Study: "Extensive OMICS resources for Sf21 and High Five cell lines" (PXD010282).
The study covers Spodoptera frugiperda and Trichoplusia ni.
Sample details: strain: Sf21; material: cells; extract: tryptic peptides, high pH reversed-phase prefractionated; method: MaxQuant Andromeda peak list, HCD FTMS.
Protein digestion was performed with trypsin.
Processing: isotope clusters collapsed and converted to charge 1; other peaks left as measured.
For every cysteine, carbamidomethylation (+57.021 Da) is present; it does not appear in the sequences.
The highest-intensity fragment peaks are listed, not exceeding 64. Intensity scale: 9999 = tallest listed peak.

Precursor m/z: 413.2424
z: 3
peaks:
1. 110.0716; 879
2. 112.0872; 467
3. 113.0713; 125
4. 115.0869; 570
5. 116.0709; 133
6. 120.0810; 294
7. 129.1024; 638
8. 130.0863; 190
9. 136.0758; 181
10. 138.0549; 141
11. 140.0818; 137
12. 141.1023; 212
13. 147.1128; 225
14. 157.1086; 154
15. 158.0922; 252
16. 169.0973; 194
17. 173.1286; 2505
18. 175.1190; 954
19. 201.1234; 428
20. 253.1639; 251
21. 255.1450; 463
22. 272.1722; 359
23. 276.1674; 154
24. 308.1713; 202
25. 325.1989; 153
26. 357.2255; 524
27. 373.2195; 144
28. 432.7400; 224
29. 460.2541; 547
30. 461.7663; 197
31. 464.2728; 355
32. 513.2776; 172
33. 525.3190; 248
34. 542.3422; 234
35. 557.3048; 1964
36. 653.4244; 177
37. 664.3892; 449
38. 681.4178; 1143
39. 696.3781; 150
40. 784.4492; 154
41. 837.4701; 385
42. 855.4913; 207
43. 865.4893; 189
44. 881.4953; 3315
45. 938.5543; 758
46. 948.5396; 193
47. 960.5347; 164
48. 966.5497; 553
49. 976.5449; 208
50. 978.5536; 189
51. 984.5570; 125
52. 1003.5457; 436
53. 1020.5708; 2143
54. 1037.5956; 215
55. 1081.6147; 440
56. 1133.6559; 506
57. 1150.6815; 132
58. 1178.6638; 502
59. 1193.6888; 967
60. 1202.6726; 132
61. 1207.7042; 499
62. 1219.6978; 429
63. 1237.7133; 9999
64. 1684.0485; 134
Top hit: SLRPARPSTPR
Confidence in the match: 99%
PTMs: none
Formula: C52H92N20O15
Monoisotopic mass: 1236.7051 Da
Explained intensity: 75%
Bonds covered: 10 of 10
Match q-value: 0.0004
Species: Spodoptera frugiperda
Neutral mass: 1236.705 Da
Ion assignments: 112.0872: imm(R-17) | 141.1023: PA-28 internal | 157.1086: y1-18 | 158.0922: y1-17 | 169.0973: PA internal | 173.1286: a2 | 175.1190: y1 | 201.1234: b2 | 255.1450: y2-17 | 272.1722: y2 | 325.1989: RPA internal | 357.2255: b3 | 373.2195: y3 | 432.7400: y8-17^2 | 460.2541: y4 | 525.3190: b5 | 557.3048: y5 | 653.4244: a6 | 664.3892: b6-17 | 681.4178: b6 | 696.3781: y6-17 | 784.4492: y7 | 881.4953: y8 | 938.5543: a9 | 948.5396: b9-18 | 966.5497: b9 | 1020.5708: y9-17 | 1037.5956: y9 | 1133.6559: y10-17 | 1150.6815: y10 | 1237.7133: prec